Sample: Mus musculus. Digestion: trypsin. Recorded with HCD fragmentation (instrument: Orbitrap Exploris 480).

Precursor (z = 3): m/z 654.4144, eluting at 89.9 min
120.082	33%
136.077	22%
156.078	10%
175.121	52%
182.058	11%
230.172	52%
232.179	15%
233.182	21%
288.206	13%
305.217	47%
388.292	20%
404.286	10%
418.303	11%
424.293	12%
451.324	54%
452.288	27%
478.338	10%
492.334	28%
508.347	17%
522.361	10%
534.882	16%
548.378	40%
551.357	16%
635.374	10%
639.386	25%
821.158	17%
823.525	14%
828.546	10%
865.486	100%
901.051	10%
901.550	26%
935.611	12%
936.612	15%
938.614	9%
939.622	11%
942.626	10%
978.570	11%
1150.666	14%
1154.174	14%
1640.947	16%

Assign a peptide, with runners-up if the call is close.
1. [TMTpro]-FVK[TMTpro]IPEMGK[TMTpro], probability 99%

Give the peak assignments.
- 120.082: Imm-F
- 305.217: intact tag
- 424.293: a1
- 451.324: y1
- 452.288: b1
- 492.334: b3 2+
- 508.347: y2
- 551.357: b2
- 639.386: y3
- 865.486: y5
- 978.570: y6

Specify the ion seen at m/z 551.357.
It is b2 at m/z 551.357: the first 2 residues (FV), charge 1+.

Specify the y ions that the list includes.
y1, y2, y3, y5 and y6.